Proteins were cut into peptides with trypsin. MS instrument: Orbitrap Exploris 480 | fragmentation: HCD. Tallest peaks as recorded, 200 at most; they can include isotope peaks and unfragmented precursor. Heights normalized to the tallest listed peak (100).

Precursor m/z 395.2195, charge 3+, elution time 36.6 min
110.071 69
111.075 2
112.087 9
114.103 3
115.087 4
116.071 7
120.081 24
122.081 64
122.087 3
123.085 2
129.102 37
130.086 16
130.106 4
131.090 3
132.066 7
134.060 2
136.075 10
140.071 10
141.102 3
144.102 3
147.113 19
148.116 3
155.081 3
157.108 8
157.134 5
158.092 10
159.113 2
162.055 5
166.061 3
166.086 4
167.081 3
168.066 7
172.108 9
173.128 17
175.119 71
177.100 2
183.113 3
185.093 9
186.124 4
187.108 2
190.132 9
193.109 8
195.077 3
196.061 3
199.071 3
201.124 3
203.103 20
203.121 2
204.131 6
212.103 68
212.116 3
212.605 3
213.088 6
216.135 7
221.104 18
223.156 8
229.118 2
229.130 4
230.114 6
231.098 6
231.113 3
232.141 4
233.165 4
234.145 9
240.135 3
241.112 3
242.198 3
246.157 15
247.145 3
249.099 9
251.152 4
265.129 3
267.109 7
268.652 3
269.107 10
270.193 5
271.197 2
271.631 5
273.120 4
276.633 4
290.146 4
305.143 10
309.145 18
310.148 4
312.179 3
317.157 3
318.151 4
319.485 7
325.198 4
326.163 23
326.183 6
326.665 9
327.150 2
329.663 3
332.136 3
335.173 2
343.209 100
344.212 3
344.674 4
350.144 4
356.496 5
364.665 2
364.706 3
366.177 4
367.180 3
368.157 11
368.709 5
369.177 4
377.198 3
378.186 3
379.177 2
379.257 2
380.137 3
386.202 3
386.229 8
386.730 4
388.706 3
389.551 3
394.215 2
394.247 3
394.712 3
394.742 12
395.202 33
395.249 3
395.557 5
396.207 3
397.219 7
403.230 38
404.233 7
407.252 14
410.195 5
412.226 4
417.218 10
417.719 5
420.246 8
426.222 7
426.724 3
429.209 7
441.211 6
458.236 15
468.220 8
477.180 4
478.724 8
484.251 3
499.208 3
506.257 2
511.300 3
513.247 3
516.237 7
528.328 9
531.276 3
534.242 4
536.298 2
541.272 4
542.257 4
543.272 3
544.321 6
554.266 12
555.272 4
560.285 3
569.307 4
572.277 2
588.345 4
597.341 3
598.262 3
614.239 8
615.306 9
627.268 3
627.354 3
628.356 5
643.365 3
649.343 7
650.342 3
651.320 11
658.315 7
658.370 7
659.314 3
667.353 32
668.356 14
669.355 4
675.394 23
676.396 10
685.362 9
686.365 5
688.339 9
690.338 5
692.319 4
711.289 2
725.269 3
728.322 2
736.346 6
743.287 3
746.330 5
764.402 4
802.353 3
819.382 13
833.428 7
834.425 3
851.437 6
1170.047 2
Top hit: RIHEDLSVSK (probable)
Calculated mass: 1182.6357 Da; Precursor mass error: +0.8 ppm; Matched intensity: 20%; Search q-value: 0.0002; Source protein: Ribose-phosphate pyrophosphokinase (prs, A0A857DGK9); Protein's organism: Dehalobacter restrictus; Termini: one end was not made by the enzyme; Stretches of unproven order: R1-I2
Peak identities: {"110.071": "imm. H", "111.075": "imm. H M+1", "112.087": "imm. R-NH3", "129.102": "y1-H2O", "130.086": "y1-NH3", "130.106": "y1-H2O M+1", "131.090": "y1-NH3 M+1", "147.113": "y1", "148.116": "y1 M+1", "204.131": "b3^2", "216.135": "y2-H2O", "234.145": "y2", "242.198": "a2", "268.652": "b4^2", "270.193": "b2", "271.197": "b2 M+1", "317.157": "b5-H2O^2", "326.163": "b5^2", "326.665": "b5^2 M+1", "379.257": "a3", "407.252": "b3", "417.218": "b7-H2O^2", "417.719": "b7-H2O^2 M+1", "420.246": "y4", "426.222": "b7^2", "426.724": "b7^2 M+1", "536.298": "b4", "651.320": "b5", "764.402": "b6", "833.428": "b7-H2O", "834.425": "b7-H2O M+1", "851.437": "b7"}